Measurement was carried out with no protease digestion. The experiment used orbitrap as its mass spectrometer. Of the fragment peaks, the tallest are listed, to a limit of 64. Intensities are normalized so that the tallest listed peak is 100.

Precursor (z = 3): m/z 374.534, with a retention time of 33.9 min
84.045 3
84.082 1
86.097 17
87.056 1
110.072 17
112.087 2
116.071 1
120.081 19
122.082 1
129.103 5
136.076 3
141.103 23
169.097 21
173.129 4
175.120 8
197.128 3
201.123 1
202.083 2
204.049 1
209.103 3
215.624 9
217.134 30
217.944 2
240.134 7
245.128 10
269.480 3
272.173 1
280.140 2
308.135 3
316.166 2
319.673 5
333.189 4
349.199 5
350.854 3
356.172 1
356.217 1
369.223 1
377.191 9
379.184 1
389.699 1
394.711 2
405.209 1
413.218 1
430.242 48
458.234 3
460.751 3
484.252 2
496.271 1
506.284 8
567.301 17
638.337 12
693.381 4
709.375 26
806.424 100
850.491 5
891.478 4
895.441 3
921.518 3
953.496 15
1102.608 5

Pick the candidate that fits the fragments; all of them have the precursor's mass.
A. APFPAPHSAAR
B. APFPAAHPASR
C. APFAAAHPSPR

Result: B, APFPAAHPASR.

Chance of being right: 99%
Peak assignments:
- 110.072: immonium H
- 112.087: immonium R-NH3
- 120.081: immonium F
- 141.103: a2
- 169.097: b2
- 175.120: y1
- 209.103: int(AH)
- 215.624: y4(2+)
- 217.134: int(PF-CO)
- 240.134: int(PAA)
- 245.128: int(PF)
- 269.480: y8(3+)
- 280.140: int(AAH)
- 316.166: b3
- 319.673: y6(2+)
- 333.189: y3
- 350.854: y10(3+)
- 377.191: int(PAAH)
- 394.711: y8-H2O(2+)
- 413.218: b4
- 430.242: y4
- 484.252: b5
- 567.301: y5
- 638.337: y6
- 709.375: y7
- 806.424: y8
- 953.496: y9